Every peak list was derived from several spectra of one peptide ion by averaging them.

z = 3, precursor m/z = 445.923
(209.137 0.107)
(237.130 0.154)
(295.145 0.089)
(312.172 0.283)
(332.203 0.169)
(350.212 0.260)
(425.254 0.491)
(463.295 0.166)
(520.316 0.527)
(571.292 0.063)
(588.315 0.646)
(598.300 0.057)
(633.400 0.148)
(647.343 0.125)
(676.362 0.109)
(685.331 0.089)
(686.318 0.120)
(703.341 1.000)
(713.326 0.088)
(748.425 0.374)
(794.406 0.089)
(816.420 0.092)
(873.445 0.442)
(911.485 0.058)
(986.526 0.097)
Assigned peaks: 312.172 [y2 +HR], 425.254 [y3 +L], 588.315 [y4 +Y], 703.341 [y5 +D], 816.420 [y6 +L], 873.445 [y7 +G], 986.526 [y8 +I], 237.130 [b2 +HV], 350.212 [b3 +L], 463.295 [b4 +I], 520.316 [b5 +G], 633.400 [b6 +L], 748.425 [b7 +D], 911.485 [b8 +Y], 295.145 [y2-NH3], 571.292 [y4-NH3], 685.331 [y5-H2O], 686.318 [y5-NH3], 332.203 [b3-H2O], 209.137 [a2]
Potential peptides:
- HVLIGLDYLHR	0.99
Formula: C62H98N18O15; Monoisotopic mass: 1334.7459 Da; Explained intensity: 92%; Cleavages seen: 8 of 10; Stretches of unproven order: H1-V2, H10-R11

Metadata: Sample from Zea mays. Tandem mass spectra were obtained by CID.